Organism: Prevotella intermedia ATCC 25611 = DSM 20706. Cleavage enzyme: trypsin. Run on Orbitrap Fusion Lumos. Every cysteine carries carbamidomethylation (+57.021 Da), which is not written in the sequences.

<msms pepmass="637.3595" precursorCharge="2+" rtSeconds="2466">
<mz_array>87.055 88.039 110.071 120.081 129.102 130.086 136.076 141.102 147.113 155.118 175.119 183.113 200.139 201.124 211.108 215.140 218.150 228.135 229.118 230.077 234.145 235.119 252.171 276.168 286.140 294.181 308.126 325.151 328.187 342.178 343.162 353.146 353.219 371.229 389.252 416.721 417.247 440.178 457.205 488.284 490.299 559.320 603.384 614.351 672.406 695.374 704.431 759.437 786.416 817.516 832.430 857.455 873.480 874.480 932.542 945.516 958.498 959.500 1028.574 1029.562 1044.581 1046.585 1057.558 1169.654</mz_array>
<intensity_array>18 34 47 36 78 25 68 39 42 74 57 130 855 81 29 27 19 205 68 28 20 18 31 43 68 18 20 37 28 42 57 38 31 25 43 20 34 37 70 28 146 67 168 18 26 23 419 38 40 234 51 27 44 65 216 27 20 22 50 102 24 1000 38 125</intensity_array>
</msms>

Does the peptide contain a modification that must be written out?
No.

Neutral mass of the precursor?
Neutral mass: 1272.704 Da; formula: (m/z − 1.00728) × 2.

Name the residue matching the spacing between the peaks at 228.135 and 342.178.
The spacing of 114.043 matches asparagine (N), whose residue mass is 114.043.

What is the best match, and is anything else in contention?
#1 NINDLTLTITR	0.99

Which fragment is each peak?
a1 87.055, imm(D) 88.039, y1 175.119, a2 200.139, internal DL-CO 201.124, b2-NH3 211.108, internal LT 215.140, b2 228.135, internal DL 229.118, internal ND 230.077, y2 276.168, b3-NH3 325.151, b3 342.178, internal IND 343.162, y3 389.252, b4-NH3 440.178, b4 457.205, y4 490.299, y5 603.384, y6 704.431, y7 817.516, y8 932.542, y9-H2O 1028.574, y9-NH3 1029.562, y9 1046.585

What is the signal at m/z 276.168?
The ion y2 gives the peak at m/z 276.168; it corresponds to the last 2 residues (TR), charge 1+.

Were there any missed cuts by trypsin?
The peptide contains none.

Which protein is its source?
Alpha-2-macroglobulin (CLI71_08720, A0A2A6EEH8), residues 298 to 308 (shared; other genes: 13).